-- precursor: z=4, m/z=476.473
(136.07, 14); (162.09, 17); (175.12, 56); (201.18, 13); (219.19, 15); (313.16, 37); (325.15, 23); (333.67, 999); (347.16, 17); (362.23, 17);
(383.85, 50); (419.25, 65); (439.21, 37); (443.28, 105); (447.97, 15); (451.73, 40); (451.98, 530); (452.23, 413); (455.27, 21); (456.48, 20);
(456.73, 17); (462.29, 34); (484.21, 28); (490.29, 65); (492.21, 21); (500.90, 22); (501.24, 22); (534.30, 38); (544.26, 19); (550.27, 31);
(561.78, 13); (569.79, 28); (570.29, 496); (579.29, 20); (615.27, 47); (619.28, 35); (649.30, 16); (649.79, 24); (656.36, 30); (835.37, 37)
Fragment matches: 175.12 is y1; 347.16 is y3; 333.67 is y5++; 313.16 is y7+++; 383.85 is y9+++; 362.23 is b1; 419.25 is b2; 490.29 is b3; 619.28 is b9++; 649.30 is y5-NH3; 325.15 is y5-NH3++; 656.36 is b5-H3PO4; 570.29 is b9-H3PO4++; 462.29 is a3; 451.98 is precursor-H3PO4++++; 484.21 is PDRD internal; 492.21 is DYRG internal; 136.07 is immonium Y; 452.23 is precursor-H3PO4++++ isotope
Candidates, best first:
1) (itraq8)-GGAPS(ph)PDRDYRGDR - 0.99
Modifications: an iTRAQ 8-plex tag on the N-terminus and phosphorylation on S5 | Elemental formula: C68[13C]7H120N26[15N]O29P | Theoretical neutral mass: 1901.8688 Da | Backbone bonds with an ion: 8 of 13 | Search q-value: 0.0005 | Taxon: Phaeodactylum tricornutum | Observed mass: 1901.863 Da | Order taken from the database: P4-S5, P6-D7, R8-D9, Y10-R11, G12-D13

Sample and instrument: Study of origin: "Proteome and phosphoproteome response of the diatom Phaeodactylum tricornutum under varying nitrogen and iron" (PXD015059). In terms of species, the sample is from Phaeodactylum tricornutum. Recorded for this sample: material: cells. Cleaved with trypsin. What were the spectra measured on? LTQ Orbitrap Velos.